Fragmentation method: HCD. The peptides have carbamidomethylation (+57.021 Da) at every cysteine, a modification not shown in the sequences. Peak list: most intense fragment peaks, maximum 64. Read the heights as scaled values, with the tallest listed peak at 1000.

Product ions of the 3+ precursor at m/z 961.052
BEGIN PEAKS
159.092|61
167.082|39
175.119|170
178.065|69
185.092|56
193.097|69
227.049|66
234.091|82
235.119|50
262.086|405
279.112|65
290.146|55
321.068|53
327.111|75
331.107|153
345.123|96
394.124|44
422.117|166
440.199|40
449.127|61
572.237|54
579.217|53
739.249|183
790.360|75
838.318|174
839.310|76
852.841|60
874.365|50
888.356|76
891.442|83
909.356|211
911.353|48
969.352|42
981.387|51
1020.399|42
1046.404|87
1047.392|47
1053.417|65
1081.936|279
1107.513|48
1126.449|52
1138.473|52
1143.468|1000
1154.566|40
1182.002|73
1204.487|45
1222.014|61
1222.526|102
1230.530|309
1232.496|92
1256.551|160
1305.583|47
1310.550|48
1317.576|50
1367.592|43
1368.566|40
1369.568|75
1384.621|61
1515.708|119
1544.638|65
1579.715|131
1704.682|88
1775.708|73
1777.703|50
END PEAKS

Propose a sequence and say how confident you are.
  TCCPSLGGSWACCQLPHAVCCEDR (99%)

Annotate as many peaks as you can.
ion	m/z
y9	1143.468
b2	262.086
y21(2+)	1230.530
y18(2+)	1081.936
y7	909.356
y5	739.249
y6	838.318
y1	175.119
b3	422.117
y10	1256.551
CPS internal	345.123
y13	1704.682
y8	1046.404
a2	234.091
y14(2+)	888.356
CPS-18 internal	327.111
y20(2+)	1182.002
y14	1775.708
y17(2+)	1053.417
y12	1544.638
imm(W)	159.092
y21-17(2+)	1222.014
CCQ internal	449.127
y11	1384.621
y13(2+)	852.841
PS internal	185.092
y2	290.146
y9(2+)	572.237
y4	579.217
CC internal	321.068
y9-17	1126.449
y19(2+)	1138.473
y15(2+)	981.387
PH internal	235.119
a3	394.124
y11-17	1367.592
PS-18 internal	167.082